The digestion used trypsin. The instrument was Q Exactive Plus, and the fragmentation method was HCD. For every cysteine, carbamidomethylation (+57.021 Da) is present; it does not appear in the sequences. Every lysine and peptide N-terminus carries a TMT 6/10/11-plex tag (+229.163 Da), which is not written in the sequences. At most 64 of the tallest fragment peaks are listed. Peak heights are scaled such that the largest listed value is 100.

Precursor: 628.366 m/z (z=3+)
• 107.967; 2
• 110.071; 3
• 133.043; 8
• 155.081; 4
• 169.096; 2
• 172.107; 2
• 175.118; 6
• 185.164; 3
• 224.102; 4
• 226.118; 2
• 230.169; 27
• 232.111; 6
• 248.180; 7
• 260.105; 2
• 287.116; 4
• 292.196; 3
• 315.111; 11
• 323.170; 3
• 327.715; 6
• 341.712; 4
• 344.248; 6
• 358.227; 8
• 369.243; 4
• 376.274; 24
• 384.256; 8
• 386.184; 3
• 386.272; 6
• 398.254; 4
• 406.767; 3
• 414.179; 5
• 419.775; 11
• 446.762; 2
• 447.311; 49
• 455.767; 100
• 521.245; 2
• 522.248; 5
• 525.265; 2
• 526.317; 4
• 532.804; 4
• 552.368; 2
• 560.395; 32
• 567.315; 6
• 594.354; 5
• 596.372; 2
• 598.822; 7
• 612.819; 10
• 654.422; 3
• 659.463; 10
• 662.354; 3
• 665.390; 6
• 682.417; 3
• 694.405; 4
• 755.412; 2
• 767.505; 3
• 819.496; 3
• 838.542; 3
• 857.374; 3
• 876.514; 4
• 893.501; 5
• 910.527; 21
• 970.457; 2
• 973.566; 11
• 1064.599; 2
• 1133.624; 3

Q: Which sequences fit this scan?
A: RPGAALDPGCVIAK
Reliability: 99%

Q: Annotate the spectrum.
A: {"376.27": "y1", "447.31": "y2", "560.40": "y3", "659.46": "y4", "819.50": "y5", "876.51": "y6", "973.57": "y7", "386.27": "b1", "682.42": "b5", "341.71": "b5^2+", "398.25": "b6^2+", "910.53": "b7", "455.77": "b7^2+", "1064.60": "b9", "532.80": "b9^2+", "612.82": "b10^2+", "662.35": "b11^2+", "594.35": "b4-NH3", "665.39": "b5-NH3", "893.50": "b7-NH3", "446.76": "b7-H2O^2+", "654.42": "a5", "155.08": "internal PG", "226.12": "internal PGA", "232.11": "internal CV-CO", "260.11": "internal CV", "315.11": "internal PGC", "414.18": "internal PGCV", "525.27": "internal PGAALD", "133.04": "imm. C(cam)", "230.17": "cleaved tag"}